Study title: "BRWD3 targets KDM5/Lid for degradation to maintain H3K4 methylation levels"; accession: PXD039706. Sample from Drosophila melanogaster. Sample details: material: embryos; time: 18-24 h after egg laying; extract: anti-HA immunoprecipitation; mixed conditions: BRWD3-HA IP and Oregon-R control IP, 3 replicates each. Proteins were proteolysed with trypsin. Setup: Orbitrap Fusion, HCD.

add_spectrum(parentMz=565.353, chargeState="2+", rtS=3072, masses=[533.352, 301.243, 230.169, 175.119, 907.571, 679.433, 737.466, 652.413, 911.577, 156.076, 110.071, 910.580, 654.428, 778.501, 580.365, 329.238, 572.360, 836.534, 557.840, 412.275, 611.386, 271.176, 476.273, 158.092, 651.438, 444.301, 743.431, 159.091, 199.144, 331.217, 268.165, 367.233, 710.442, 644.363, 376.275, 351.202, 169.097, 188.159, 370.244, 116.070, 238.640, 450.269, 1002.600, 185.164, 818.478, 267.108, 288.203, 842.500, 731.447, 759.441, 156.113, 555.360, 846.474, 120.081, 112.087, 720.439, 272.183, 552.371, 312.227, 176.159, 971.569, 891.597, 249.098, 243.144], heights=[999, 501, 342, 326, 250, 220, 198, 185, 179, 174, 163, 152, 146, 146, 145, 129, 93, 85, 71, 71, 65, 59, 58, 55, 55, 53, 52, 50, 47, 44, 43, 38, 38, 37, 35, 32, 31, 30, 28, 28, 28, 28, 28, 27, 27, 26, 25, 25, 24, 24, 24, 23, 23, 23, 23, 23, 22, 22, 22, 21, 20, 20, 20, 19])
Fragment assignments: y1 +R at 175.119, y2 +I at 288.203, y6 at 654.428, b1 +[TMT6plex]-V at 329.238, b2 +M[Oxidation] at 476.273, b4 +PA at 644.363, b5 +V at 743.431, b6 +V at 842.500, y1-17 at 158.092, y2-17 at 271.176, y3-17 at 370.244, y7-64 at 737.466, b2-64 at 412.275, b4-64 at 580.365, b5-64 at 679.433, b6-64 at 778.501, a1 at 301.243, prec-64(2+) at 533.352, int. PAV at 268.165, int. VVI at 312.227, int. PAVV at 367.233, immonium R-17 at 112.087, whole tag at 230.169
Interpretation: [TMT6plex]-VM[Oxidation]PAVVIR, 99%
Modifications: a TMT 6/10/11-plex tag on the N-terminus and oxidation on M2; Molecular formula: C48[13C]4H93N12[15N]O12S; Calculated monoisotopic mass: 1128.6892 Da; Bonds covered: 6 of 7; Neutral mass: 1128.691 Da